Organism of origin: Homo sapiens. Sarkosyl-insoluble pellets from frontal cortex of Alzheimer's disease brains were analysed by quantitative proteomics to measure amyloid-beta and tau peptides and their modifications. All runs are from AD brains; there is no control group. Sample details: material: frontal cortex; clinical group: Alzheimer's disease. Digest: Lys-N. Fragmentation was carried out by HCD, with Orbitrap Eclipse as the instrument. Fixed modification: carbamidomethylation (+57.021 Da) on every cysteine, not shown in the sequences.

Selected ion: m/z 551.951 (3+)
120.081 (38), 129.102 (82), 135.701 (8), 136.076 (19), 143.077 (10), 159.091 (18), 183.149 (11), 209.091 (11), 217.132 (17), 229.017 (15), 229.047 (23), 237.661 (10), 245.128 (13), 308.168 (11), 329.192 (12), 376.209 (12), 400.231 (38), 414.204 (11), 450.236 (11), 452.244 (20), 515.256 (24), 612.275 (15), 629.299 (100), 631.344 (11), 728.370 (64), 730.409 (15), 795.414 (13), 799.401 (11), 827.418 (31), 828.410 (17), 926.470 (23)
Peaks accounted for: 329.192 -> y3 +GRP, 400.231 -> y4 +A, 515.256 -> y5 +D, 629.299 -> y6 +N, 728.370 -> y7 +V, 452.244 -> b3 +KHW, 414.204 -> b6 2+ +PFM, 926.470 -> b7 +V, 612.275 -> y6-NH3, 827.418 -> precursor 2+, 217.132 -> internal PF-CO, 245.128 -> internal PF, 120.081 -> F immonium, 159.091 -> W immonium
Proposed sequence: KHWPFMVVNDAGRP
Posterior probability: 0.99
PTMs: none
Monoisotopic mass: 1652.8246 Da
Bond coverage: 7 of 13
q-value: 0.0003
Protein: Heat shock cognate 71 kDa protein (HSPA8, P11142)
Location: 88-101
Organism: Homo sapiens
Observed mass: 1652.831 Da
Residues whose order the peaks leave open: K1-W3, P4-M6, G12-P14